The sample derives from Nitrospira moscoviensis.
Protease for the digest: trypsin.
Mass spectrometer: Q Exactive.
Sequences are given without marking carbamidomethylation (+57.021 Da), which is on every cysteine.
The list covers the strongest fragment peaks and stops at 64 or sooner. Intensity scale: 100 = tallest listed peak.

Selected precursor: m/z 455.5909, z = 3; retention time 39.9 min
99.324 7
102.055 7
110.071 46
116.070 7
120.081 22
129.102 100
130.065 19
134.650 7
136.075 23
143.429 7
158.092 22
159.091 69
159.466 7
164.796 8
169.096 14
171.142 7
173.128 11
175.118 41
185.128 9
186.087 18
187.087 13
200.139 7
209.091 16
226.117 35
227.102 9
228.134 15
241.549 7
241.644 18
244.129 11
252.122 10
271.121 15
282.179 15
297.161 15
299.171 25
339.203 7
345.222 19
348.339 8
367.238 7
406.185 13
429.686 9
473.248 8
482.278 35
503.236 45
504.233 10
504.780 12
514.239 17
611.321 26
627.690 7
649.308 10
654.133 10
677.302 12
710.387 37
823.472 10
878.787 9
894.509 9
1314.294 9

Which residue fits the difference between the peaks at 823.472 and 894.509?
Measured gap 71.037 versus residue mass 71.037: a match to alanine (A).

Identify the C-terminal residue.
Arginine, R.

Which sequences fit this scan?
DKINALVEHGLR (secure)

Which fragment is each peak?
ion	m/z
imm(H)	110.071
y1	175.118
y6	710.387
y4	482.278
b2-H2O	226.117
y5	611.321
int(INA)	299.171
y1-NH3	158.092
y3	345.222
y4++	241.644
y5-H2O++	297.161
y9++	504.780
b2	244.129
y7	823.472
y8	894.509
b2-NH3	227.102
b3-H2O	339.203
imm(E)	102.055

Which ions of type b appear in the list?
b2.

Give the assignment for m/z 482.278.
Ion y4 is the peak at m/z 482.278: the last 4 residues (HGLR), charge 1+.

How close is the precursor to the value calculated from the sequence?
Using the theoretical m/z of 455.5930, one obtains an error of -4.6 ppm.

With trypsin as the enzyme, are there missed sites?
n = 1; after K2.